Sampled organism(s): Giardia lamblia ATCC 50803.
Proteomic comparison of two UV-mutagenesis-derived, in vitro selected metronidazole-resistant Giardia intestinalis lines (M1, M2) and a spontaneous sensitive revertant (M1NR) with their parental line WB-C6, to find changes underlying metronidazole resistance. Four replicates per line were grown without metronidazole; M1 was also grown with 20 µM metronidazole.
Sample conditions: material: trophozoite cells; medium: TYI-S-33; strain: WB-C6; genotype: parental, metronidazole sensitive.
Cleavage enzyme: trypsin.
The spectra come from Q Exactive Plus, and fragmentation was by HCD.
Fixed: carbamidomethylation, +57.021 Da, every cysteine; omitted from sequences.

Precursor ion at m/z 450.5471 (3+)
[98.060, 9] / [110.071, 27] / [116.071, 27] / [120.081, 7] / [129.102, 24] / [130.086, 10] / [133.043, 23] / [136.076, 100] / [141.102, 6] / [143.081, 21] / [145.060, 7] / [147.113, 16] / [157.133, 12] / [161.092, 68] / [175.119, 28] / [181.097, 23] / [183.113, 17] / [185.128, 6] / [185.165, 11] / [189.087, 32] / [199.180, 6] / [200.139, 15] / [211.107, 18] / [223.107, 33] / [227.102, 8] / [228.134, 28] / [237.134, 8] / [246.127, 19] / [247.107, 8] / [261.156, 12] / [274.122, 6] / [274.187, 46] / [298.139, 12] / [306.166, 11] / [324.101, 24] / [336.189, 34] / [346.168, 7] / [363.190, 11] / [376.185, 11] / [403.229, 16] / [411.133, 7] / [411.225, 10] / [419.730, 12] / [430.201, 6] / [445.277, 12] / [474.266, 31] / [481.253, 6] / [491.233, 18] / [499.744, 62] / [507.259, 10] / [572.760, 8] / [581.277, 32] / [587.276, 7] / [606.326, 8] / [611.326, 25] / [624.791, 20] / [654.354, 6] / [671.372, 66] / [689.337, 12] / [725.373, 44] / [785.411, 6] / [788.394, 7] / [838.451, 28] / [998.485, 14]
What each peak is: 175.12: y1 +R, 274.19: y2 +V, 403.23: y3 +E, 474.27: y4 +A, 611.33: y5 +H, 306.17: y5^2, 725.37: y6 +N, 363.19: y6^2, 838.45: y7 +I, 419.73: y7^2, 998.49: y8 +C, 499.74: y8^2, 581.28: y9^2 +Y, 624.79: y10^2 +S, 189.09: b2 +TS, 491.23: y8-17^2, 572.76: y9-17^2, 161.09: a2, 200.14: int(IN-28), 228.13: int(IN), 246.13: int(CI-28), 274.12: int(CI), 324.10: int(YC), 411.13: int(SYC), 110.07: imm(H), 133.04: imm(C(cam)), 136.08: imm(Y)
Peptide call: TSYCINHAEVR
How sure: 99%
Modifications: only the fixed ones | Calculated monoisotopic mass: 1348.6194 Da | Mass error: +0.1 ppm | Intensity explained: 60% | Cleavages seen: 10 of 10 | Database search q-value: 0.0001 | Measured neutral mass: 1348.619 Da | Order not shown by the fragments: none